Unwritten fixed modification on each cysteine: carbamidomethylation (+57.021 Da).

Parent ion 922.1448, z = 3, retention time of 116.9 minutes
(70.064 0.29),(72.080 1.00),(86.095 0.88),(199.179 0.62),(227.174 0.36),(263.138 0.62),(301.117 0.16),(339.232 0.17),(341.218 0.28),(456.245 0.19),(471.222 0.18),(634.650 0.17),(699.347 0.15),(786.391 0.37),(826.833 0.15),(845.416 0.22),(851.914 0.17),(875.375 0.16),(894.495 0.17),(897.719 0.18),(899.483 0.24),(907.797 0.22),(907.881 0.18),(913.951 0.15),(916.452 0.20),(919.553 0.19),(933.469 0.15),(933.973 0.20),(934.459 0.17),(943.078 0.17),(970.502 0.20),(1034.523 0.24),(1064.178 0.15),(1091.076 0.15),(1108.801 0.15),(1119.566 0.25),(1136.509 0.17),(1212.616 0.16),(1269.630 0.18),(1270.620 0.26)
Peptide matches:
1) LLNDAGLELADAK(+43.01)HDFVIPFGFYR [long shot]
Measured neutral mass: 2763.413 Da
Peak annotations: {"72.080": "immonium V", "86.095": "immonium L/I", "199.179": "a(2)+", "786.391": "y(6)+", "227.174": "b(2)+", "70.064": "immonium P", "341.218": "b(3)+", "1119.566": "y(19)++", "1034.523": "y(17)++", "899.483": "y(7)+", "933.973": "b(17)++ iso1", "916.452": "parent-NH3+++", "456.245": "b(4)+", "1269.630": "y(22)++", "301.117": "int. NDA", "1212.616": "y(21)++", "933.469": "b(17)++", "1091.076": "y(18)++", "699.347": "y(11)++"}

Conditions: The sample comes from Haloferax mediterranei ATCC 33500. Conditions of this sample: strain: R-4 (ATCC 33500); material: membrane fraction (detergent micelles); genotype: wild type; treatment: anaerobic with 50 mM nitrate (denitrifying); time: 6 days anaerobic incubation; medium: 20% salt water with 0.5% yeast extract; extract: Triton X-100 solubilised membrane proteins; method: reversed-phase peptide LC, positive ESI QTOF, Auto MS/MS. The enzyme used for digestion was trypsin. Fragmentation was done with CID.